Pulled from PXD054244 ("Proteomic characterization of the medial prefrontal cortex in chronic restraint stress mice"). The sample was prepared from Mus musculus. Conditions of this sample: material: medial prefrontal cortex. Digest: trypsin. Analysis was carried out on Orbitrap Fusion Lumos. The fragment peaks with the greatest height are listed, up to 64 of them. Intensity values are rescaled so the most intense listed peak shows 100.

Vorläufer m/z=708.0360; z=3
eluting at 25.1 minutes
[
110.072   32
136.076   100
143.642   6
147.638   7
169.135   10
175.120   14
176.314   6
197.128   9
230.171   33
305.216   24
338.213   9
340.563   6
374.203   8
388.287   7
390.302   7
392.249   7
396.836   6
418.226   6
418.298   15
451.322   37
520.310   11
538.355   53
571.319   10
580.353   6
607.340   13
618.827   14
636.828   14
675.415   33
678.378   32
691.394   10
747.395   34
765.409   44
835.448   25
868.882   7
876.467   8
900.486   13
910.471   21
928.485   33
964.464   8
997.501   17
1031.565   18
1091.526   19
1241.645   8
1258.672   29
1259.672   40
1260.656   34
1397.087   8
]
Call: [TMTpro]-SQSASYYPVC[Carbamidomethyl]HSK[TMTpro], firm, 99%
Mods: a TMTpro tag on the N-terminus, carbamidomethylation on C10 and a TMTpro tag on K13; Elemental formula: C81[13C]14H146N20[15N]4O28S; Calculated mass: 2121.0810 Da; Cleavages seen: 10 of 12; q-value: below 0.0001; Species: Mus musculus; Precursor neutral mass: 2121.086 Da; Residues whose order the peaks leave open: P8-V9
Assigned peaks:
110.072: H immonium
136.076: Y immonium
169.135: internal PV-CO
197.128: internal PV
305.216: intact tag
338.213: y3++
392.249: b1
418.226: y4++
451.322: y1
520.310: b2
538.355: y2
607.340: b3
675.415: y3
678.378: b4
747.395: b5-H2O
765.409: b5
835.448: y4
910.471: b6-H2O
1031.565: y6